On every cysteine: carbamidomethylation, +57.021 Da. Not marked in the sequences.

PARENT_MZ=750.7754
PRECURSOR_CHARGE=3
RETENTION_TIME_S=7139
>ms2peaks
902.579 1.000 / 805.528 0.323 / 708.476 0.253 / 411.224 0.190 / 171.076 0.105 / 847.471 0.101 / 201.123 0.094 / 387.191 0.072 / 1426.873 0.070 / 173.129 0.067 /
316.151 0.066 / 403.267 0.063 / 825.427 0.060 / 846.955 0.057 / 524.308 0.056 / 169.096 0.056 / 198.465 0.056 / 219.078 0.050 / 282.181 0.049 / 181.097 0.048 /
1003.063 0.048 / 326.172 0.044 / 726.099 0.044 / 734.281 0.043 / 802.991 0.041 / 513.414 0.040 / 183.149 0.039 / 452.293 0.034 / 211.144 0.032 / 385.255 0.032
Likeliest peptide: SLDAIDPIPALELPPPIIPLR, probability 0.90
Mods: none
Calculated monoisotopic mass: 2249.3035 Da
Mass error: +0.4 ppm
Backbone bonds with an ion: 8 of 20
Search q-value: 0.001
Protein match: Ankyrin repeat protein nuc-2 (SMACR_06722, A0A8S8ZSB0)
Assignments: {"902.579": "y8", "805.528": "y7", "708.476": "y6", "411.224": "internal-PALE", "201.123": "b2", "387.191": "b4", "173.129": "a2", "316.151": "b3", "403.267": "y7²⁺", "825.427": "b8", "524.308": "internal-PALEL", "169.096": "internal-PA", "282.181": "internal-IPA", "326.172": "internal-IDP", "183.149": "internal-PI-CO", "211.144": "internal-PI", "385.255": "y3"}

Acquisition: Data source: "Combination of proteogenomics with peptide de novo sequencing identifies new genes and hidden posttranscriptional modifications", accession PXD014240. The sample was sourced from Sordaria macrospora. Recorded for this sample: strain: R19027 (wild type); genotype: wild type; genome: PRJNA391581; material: mycelium; time: 7 days; medium: BMM liquid medium; method: trypsin digestion, pH 8. Digest: trypsin.